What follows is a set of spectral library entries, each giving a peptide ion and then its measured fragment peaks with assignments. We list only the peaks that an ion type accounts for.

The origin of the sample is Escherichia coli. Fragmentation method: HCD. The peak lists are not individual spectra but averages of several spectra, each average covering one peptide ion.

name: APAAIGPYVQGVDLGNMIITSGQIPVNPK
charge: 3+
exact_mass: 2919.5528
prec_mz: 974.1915
mz: [1654.828, 1523.786, 1352.720, 1266.743, 1239.638, 1153.658, 1124.611, 1040.574, 1025.542, 968.520, 939.526, 852.494, 840.462, 795.472, 741.395, 667.414, 554.330, 537.304, 481.278, 424.256, 396.261, 374.168, 358.209, 341.182, 244.166, 240.134]
intensity: [7, 7, 7, 14, 24, 46, 21, 44, 8, 19, 25, 28, 21, 5, 7, 13, 100, 8, 9, 27, 10, 6, 21, 7, 30, 12]
label: ["b17", "b16", "b14", "y12", "b13", "y11", "b12", "y10", "b11", "b10", "y9", "y8", "b9", "y7", "b8", "y6", "y5", "y5-NH3", "b6", "b5", "a5", "TSGQ internal", "y3", "y3-NH3", "y2", "b3"]
P(correct): 95%
Lower-ranked matches: PAAAIGPYVQGVDLGNMIITSGQIPVNPK [5%]

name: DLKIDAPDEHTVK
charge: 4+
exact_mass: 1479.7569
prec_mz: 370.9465
mz: [728.357, 585.324, 413.208, 357.213, 347.229, 246.181, 229.118, 201.123, 147.113, 130.086, 129.102, 110.072]
intensity: [17, 14, 29, 12, 8, 8, 15, 76, 56, 45, 100, 21]
label: ["y6", "b5", "y7++", "b3", "y3", "y2", "b2", "a2", "y1", "y1-NH3", "y1-H2O", "Imm-H"]
P(correct): 99%